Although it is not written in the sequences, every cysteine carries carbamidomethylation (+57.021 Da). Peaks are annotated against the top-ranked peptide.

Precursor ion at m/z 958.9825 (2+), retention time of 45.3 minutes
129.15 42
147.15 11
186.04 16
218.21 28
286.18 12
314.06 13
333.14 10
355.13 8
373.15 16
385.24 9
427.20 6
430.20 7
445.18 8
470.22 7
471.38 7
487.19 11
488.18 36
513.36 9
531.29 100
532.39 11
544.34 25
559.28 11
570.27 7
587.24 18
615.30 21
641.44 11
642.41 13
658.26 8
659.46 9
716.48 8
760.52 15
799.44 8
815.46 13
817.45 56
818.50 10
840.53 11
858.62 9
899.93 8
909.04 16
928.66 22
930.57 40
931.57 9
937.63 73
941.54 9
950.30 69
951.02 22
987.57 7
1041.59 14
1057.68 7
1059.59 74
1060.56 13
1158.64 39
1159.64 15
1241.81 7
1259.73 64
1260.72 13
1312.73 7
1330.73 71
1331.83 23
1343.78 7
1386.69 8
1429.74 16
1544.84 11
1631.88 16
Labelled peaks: [(147.15, "y1"), (218.21, "y2"), (333.14, "y3"), (531.29, "y5"), (659.46, "y6"), (760.52, "y7"), (817.45, "y8"), (930.57, "y9"), (1059.59, "y10"), (1158.64, "y11"), (1259.73, "y12"), (1330.73, "y13"), (1429.74, "y14"), (1544.84, "y15"), (1631.88, "y16"), (286.18, "b3"), (373.15, "b4"), (488.18, "b5"), (587.24, "b6"), (658.26, "b7"), (858.62, "b9"), (987.57, "b10"), (1386.69, "b14"), (129.15, "y1-H2O"), (513.36, "y5-H2O"), (642.41, "y6-NH3"), (799.44, "y8-H2O"), (1041.59, "y10-H2O"), (1312.73, "y13-H2O"), (355.13, "b4-H2O"), (470.22, "b5-H2O"), (471.38, "b5-NH3"), (570.27, "b6-NH3"), (840.53, "b9-H2O"), (559.28, "a6"), (641.44, "y6-H2O or b7-NH3"), (950.30, "p-H2O(2+)"), (532.39, "y5 iso1"), (818.50, "y8 iso1"), (931.57, "y9 iso1"), (1060.56, "y10 iso1"), (1159.64, "y11 iso1"), (1260.72, "y12 iso1"), (1331.83, "y13 iso1")]
Top hit: GGK[+43.0058]SDVATVELGTQPTDAK
Estimated confidence: favoured, 75%
Alternative assignments: [+43.0058]-GGKSDVATVELGTQPTDAK (outside chance, 15%)
Positional isomers that this scan does not fully resolve.

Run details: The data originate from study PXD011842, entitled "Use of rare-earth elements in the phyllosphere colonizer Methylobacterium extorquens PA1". The sample material stems from Methylorubrum extorquens PA1. Experimental condition: strain: PA1; material: bacterial cells. Proteolytic enzyme: trypsin. Fragmentation was carried out by HCD, with Orbitrap Fusion as the instrument. Fragments were measured at unit resolution, so match them within 0.5 m/z.